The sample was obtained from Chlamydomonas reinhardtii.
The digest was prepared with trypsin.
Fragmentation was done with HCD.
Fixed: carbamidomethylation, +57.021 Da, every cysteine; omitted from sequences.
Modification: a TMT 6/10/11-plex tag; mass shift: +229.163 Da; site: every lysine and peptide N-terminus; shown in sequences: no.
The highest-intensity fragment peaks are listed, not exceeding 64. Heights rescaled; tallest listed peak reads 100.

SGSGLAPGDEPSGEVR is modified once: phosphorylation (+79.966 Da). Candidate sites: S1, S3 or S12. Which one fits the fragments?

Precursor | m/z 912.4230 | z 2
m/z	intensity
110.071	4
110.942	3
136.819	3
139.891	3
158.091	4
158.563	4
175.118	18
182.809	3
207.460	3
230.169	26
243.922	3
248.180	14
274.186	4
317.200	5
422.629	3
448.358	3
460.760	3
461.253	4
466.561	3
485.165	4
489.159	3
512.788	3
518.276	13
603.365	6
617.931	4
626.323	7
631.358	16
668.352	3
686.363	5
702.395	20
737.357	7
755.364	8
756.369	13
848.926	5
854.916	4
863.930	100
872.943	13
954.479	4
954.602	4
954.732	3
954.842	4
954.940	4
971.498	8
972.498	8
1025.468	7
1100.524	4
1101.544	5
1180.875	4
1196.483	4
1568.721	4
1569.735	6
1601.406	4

It sits on S12: SGSGLAPGDEPS[Phospho]GEVR. The site that agrees with b4 at 518.276, b5 at 631.358 and b6 at 702.395 is S12 and not S3. The ions b4 at 518.276, b5 at 631.358 and b6 at 702.395 fit S12 and not S1.

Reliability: 99%
Annotated peaks: 158.091 = y1-NH3; 175.118 = y1; 230.169 = cleaved tag; 274.186 = y2; 317.200 = b1; 461.253 = b3; 518.276 = b4; 603.365 = a5; 626.323 = y6-H3PO4; 631.358 = b5; 702.395 = b6; 755.364 = y7-H3PO4; 971.498 = b9; 972.498 = b9 isotope